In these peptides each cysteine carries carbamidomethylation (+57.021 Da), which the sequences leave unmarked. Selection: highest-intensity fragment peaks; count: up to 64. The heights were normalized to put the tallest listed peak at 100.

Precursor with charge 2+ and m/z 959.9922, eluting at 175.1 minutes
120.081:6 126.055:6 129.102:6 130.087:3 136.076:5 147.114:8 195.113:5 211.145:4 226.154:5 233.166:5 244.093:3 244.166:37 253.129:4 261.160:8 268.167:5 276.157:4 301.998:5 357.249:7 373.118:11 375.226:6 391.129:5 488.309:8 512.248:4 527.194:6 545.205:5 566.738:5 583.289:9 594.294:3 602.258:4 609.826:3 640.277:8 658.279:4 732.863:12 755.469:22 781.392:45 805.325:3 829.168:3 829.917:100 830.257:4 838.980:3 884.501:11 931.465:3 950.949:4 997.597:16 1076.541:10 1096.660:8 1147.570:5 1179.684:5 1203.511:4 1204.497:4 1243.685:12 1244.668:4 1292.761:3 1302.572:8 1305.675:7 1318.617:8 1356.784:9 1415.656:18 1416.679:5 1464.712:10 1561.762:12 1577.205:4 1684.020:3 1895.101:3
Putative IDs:
- ENM(+15.99)ATLM(+15.99)VLEPAVIVEK (90%)
Modifications: oxidation on M3 and oxidation on M7
Chemical formula: C83H143N19O28S2
Monoisotopic mass: 1917.9791 Da
Cleavages seen: 12 of 16
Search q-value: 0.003
Order not shown by the fragments: E1-N2, A4-T5, P11-V13
Annotation: y7 = 755.469, y9 = 997.597, y11 = 1243.685, b3-H2O = 373.118, y8 = 884.501, y12 = 1356.784, y4 = 488.309, y10 = 1096.660, y1 = 147.114, y1-H2O = 129.102, y3 = 375.226, b5-H2O = 545.205, b3 = 391.129, int. PAV = 268.167, y2 = 276.157, b6-H2O = 658.279, b2 = 244.093, y1-NH3 = 130.087, b7-H2O = 805.325

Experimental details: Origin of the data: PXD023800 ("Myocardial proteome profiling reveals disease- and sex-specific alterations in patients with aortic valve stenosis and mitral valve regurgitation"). Material from Homo sapiens was analysed. Experimental condition: run type: pooled QC; method: Q Exactive HF-X, label-free data-dependent acquisition, unfractionated. The proteins underwent trypsin digestion. Peptide fragmentation: HCD.